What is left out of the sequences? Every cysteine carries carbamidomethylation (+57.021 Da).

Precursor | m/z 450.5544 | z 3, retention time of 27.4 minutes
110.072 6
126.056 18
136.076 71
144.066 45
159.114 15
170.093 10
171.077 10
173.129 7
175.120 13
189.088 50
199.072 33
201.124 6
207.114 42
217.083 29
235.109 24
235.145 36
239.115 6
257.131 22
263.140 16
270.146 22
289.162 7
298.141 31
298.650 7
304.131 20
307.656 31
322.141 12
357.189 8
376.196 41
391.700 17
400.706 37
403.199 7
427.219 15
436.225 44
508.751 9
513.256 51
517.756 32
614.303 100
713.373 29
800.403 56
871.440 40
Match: N[+0.9840]TVYASVTHSNR (0.99)
Theoretical neutral mass: 1348.6371 Da; Mass error: +3.1 ppm; Cleavages seen: 10 of 11; Taxon: Homo sapiens
Peak annotations: imm. H 110.072, imm. Y 136.076, internal TV-CO 173.129, y1 175.120, a2 189.088, b2-H2O 199.072, internal TV 201.124, internal YA-CO 207.114, b2 217.083, internal YA 235.109, internal VY-CO 235.145, internal TH 239.115, y4++ 257.131, internal VY 263.140, y2 289.162, b3-H2O 298.141, y5-H2O++ 298.650, internal YAS-H2O 304.131, y5++ 307.656, internal YAS 322.141, y6++ 357.189, y3 376.196, y7-H2O++ 391.700, y7++ 400.706, y8-H2O++ 427.219, y8++ 436.225, y9-H2O++ 508.751, y4 513.256, y9++ 517.756, y5 614.303, y6 713.373, y7 800.403, y8 871.440

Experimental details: Sample species: Homo sapiens. Fragmentation by HCD.